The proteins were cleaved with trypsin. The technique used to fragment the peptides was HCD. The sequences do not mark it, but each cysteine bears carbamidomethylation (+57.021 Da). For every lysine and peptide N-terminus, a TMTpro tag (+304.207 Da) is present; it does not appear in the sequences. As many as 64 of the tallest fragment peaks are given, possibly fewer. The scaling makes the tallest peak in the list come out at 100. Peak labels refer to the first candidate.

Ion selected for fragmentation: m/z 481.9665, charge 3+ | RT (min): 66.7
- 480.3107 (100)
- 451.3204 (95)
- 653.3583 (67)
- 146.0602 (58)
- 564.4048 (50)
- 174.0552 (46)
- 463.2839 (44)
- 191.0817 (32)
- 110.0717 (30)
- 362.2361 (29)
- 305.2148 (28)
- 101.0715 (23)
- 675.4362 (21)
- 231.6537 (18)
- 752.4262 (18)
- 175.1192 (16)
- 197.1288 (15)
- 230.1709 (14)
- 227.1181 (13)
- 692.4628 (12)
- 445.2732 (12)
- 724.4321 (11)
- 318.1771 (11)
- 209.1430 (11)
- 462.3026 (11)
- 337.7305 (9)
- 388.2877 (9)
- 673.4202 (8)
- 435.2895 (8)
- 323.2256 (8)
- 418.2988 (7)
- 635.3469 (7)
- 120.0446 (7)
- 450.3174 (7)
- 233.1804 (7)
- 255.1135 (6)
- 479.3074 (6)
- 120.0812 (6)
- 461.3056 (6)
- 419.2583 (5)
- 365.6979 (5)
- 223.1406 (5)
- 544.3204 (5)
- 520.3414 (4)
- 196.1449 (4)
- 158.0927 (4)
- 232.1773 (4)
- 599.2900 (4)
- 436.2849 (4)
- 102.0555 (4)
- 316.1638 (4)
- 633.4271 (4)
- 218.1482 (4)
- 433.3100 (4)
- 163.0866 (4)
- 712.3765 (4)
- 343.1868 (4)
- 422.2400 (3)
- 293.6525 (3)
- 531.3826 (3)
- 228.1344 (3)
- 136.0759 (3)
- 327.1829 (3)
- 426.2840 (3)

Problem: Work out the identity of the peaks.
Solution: 451.3204: y1; 564.4048: y2; 692.4628: y3; 362.2361: b1; 463.2839: b2; 653.3583: b3; 752.4262: b4; 433.3100: y1-H2O; 675.4362: y3-NH3; 445.2732: b2-H2O; 635.3469: b3-H2O; 435.2895: a2; 724.4321: a4; 101.0715: immonium Q; 305.2148: tag ion

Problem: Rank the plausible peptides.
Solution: GTW(kyn)VQLK
Match confidence: strong

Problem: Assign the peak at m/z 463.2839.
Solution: The ion b2 accounts for m/z 463.2839: the first 2 residues (GT), charge 1+.

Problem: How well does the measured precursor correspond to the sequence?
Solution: Calc. m/z 481.9654, error +2.4 ppm.

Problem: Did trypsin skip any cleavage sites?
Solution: None.